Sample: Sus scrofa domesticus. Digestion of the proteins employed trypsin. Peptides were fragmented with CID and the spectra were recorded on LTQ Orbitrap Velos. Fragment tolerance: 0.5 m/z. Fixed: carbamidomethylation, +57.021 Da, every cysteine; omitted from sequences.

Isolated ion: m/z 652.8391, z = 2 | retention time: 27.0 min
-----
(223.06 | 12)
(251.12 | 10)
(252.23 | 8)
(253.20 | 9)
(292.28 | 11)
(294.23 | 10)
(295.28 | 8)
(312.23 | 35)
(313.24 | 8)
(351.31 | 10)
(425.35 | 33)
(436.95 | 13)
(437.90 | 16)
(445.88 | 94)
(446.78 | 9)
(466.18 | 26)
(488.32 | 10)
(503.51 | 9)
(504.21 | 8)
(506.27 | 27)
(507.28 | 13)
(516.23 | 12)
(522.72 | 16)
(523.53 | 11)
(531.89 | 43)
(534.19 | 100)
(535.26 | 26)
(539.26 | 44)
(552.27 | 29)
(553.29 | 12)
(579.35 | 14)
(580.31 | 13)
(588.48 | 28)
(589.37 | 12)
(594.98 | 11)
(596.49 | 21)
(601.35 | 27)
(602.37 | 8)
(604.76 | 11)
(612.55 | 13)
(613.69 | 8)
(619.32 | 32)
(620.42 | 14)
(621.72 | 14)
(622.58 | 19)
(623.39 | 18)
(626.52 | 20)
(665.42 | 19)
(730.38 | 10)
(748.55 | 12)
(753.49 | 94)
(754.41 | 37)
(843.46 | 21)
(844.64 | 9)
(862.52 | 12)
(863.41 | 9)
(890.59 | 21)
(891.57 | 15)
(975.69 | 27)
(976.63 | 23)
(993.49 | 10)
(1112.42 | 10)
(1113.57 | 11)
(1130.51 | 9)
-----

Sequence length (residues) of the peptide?
Residues: 11.

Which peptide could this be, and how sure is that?
ELGDHITNLHR (0.99)

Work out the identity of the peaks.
[(294.23, "y2-H2O"), (312.23, "y2"), (425.35, "y3"), (445.88, "y7²⁺"), (503.51, "y8²⁺"), (531.89, "y9²⁺"), (534.19, "b5-H2O"), (535.26, "b5-H2O iso1"), (539.26, "y4"), (552.27, "b5"), (553.29, "b5 iso1"), (588.48, "y10²⁺"), (665.42, "b6"), (753.49, "y6"), (754.41, "y6 iso1"), (862.52, "b8-H2O"), (890.59, "y7"), (993.49, "b9"), (1113.57, "b10-NH3"), (1130.51, "b10")]

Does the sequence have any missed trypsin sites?
None.

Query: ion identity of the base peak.
The peak at m/z 534.19 comes from b5-H2O, that is, the first 5 residues (ELGDH), charge 1+ after loss of water.

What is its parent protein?
Ferritin heavy chain (FTH1, P19130), residues 148 to 158; it is shared, with other genes numbering 4.